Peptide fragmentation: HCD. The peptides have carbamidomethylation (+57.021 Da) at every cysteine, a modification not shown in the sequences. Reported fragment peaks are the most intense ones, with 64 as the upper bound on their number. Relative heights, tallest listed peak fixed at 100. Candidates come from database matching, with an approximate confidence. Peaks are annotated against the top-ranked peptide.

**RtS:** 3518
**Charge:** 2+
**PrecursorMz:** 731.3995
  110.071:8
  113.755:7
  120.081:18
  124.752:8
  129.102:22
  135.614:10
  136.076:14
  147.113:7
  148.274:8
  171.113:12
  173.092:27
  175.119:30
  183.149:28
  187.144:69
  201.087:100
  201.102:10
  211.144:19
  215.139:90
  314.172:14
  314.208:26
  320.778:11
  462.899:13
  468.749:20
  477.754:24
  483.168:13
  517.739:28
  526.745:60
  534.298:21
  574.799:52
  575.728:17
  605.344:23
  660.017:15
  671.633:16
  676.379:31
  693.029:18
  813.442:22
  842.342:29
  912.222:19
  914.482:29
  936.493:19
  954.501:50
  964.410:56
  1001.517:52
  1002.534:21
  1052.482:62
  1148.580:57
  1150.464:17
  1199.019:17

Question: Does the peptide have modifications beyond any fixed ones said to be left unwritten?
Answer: No modification to report.

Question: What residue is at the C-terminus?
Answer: Arginine (R).

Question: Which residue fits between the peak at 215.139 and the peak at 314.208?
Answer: The observed gap, 99.069, agrees with the residue mass of valine (V), 99.068.

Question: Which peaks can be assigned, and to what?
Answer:
y1: 175.119
y5: 605.344
y6: 676.379
y7: 813.442
y8: 914.482
y9: 1001.517
y10: 1148.580
y10++: 574.799
b2: 215.139
b3: 314.208
a2: 187.144
H immonium: 110.071
F immonium: 120.081

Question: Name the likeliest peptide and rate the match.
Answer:
- TLVFSTHAVISMR [high]

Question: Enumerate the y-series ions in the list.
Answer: y1, y5, y6, y7, y8, y9 and y10.

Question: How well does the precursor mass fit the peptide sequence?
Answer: Theory gives m/z 731.3978; the error is then +2.4 ppm.